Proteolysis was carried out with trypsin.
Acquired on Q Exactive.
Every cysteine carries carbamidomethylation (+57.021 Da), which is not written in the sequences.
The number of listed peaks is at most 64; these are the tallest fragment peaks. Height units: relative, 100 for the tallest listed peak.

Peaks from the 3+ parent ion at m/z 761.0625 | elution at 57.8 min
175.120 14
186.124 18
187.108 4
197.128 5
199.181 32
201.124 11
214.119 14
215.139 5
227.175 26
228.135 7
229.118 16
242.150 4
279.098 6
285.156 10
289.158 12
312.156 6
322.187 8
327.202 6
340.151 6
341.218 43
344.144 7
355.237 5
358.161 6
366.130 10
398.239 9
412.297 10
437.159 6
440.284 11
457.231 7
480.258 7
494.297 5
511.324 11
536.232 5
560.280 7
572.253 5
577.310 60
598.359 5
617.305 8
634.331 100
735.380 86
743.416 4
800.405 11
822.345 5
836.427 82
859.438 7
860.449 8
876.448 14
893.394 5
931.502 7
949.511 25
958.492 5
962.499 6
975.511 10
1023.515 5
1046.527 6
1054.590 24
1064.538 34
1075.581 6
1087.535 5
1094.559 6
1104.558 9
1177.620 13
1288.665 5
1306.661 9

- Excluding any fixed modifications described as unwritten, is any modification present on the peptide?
  None to report.

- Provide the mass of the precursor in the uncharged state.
  (m/z − 1.00728) × 3 = 2280.166 Da.

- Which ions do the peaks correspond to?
  y1 +R = 175.12; y2 +F = 322.19; y4 +GT = 480.26; y5 +P = 577.31; y5^2 = 289.16; y6 +G = 634.33; y7 +T = 735.38; y8 +T = 836.43; y9 +L = 949.51; y10 +D = 1064.54; y11 +L = 1177.62; y12 +E = 1306.66; b2 +LL = 227.18; b3 +N = 341.22; b4 +V = 440.28; b5 +A = 511.32; b6 +S = 598.36; b8 +YD = 876.45; b9 +V = 975.51; b10 +E = 1104.56; y5-NH3 = 560.28; y6-NH3 = 617.31; y9-H2O = 931.50; y10-H2O = 1046.53; y12-H2O = 1288.67; b5-NH3 = 494.30; b7-H2O = 743.42; b9-NH3 = 958.49; b10-NH3 = 1087.54; a2 = 199.18; internal-NV-CO = 186.12; internal-LT-H2O = 197.13; internal-VE-CO = 201.12; internal-NV = 214.12; internal-LT = 215.14; internal-LN = 228.14; internal-VE = 229.12; internal-YD = 279.10; internal-NVA = 285.16; internal-LNV = 327.20; internal-ELD-H2O = 340.15; internal-DVE = 344.14; internal-ELD = 358.16; internal-SYD = 366.13; internal-LNVA = 398.24; internal-DVEL = 457.23

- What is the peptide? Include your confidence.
  LLNVASYDVELDLTTGPGTFR
How sure: secure, 99%
Close rivals: -

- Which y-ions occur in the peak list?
  y1, y2, y4, y5, y6, y7, y8, y9, y10, y11 and y12.